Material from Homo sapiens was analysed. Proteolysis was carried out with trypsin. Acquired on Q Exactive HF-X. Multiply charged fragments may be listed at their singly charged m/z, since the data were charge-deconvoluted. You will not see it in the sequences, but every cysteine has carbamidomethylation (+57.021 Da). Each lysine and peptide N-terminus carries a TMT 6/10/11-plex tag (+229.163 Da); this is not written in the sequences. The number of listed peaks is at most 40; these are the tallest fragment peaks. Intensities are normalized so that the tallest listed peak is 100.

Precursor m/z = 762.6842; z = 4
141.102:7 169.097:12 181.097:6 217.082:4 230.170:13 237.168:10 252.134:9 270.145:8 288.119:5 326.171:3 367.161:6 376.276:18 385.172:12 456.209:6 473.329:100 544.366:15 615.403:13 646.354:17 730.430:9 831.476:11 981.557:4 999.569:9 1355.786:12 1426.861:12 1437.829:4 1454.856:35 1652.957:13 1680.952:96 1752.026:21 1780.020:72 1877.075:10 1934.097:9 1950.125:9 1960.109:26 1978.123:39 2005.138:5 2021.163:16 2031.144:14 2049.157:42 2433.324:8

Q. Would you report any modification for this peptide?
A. No, nothing to report.

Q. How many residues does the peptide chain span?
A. It has 23 residues.

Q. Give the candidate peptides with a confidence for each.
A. RMEPPASKVPEVPTAPATDAAPK [near certain]

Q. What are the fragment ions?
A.
141.102 → internal-PA-28
169.097 → internal-PA
217.082 → internal-TD
230.170 → tag ion
237.168 → y2^2
252.134 → internal-PTA-18
270.145 → internal-PTA
288.119 → internal-ATD
326.171 → internal-VPE
376.276 → y1
385.172 → internal-PATD
456.209 → internal-PATDA
473.329 → y2
544.366 → y3
615.403 → y4
646.354 → b3
730.430 → y5
831.476 → y6
981.557 → y8-18
999.569 → y8
1355.786 → b8
1426.861 → a9
1437.829 → b9-17
1454.856 → b9
1652.957 → a11
1680.952 → b11
1752.026 → a12
1780.020 → b12
1877.075 → b13
1950.125 → a14
1960.109 → b14-18
1978.123 → b14
2021.163 → a15
2031.144 → b15-18
2049.157 → b15
2433.324 → b19

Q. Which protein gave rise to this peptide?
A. Septin-9 (SEPTIN9, Q9UHD8), residues 164 to 186.

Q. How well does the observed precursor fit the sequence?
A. The deviation from the calculated m/z of 762.6846 is -0.6 ppm.

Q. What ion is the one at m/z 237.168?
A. Peak at m/z 237.168, assigned y2^2: the last 2 residues (PK), charge 2+.